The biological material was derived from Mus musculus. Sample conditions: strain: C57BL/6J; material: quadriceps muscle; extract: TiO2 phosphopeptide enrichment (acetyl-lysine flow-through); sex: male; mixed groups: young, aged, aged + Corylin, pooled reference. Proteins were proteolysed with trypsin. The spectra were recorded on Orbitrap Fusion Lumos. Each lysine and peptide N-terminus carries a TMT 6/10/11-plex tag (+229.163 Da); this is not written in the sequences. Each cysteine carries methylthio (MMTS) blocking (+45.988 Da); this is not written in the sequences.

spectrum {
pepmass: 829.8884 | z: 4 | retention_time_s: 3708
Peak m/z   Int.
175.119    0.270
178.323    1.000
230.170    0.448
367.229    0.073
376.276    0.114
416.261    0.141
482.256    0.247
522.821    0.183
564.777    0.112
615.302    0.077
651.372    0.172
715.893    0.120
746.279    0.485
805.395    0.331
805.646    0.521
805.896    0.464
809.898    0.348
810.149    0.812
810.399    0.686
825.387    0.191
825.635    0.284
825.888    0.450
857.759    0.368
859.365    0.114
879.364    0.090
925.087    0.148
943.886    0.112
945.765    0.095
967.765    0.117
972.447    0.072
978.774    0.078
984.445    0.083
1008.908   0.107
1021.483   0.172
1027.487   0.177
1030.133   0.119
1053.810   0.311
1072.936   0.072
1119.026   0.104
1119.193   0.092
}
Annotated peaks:
- y1 +R, 175.12
- y3 +LQ, 416.26
- y7²⁺, 522.82
- y9²⁺ +QE, 651.37
- y10²⁺ +E, 715.89
- y18³⁺, 857.76
- y20³⁺ +CD, 945.77
- b1 +H, 367.23
- b2 +D, 482.26
- b4 +CD, 746.28
- b5 +L, 859.37
- b6 +L, 972.45
- b7²⁺ +R, 564.78
- b11²⁺, 879.36
- b12²⁺ +E, 943.89
- b19³⁺, 967.77
- y14-H2O²⁺, 1021.48
- p-H3PO4⁴⁺, 805.40
- p-H2O⁴⁺, 825.39
- p-NH3⁴⁺, 825.64
- cleaved tag, 230.17
- p-H3PO4⁴⁺ iso1, 805.65
- p-H3PO4⁴⁺ iso2, 805.90
- p-NH3⁴⁺ iso1, 825.89
What it could be:
1) HDCDLLREQY[Phospho]EEEQEAKAELQR - firm, 99%
Calculated monoisotopic mass: 3315.5307 Da; Precursor mass error: -1.9 ppm; Intensity explained: 57%; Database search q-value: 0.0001; Observed mass: 3315.524 Da; Order not fixed by the main ion series: C3-D4, E8-E11, Q14-E15, A16-E19, L20-Q21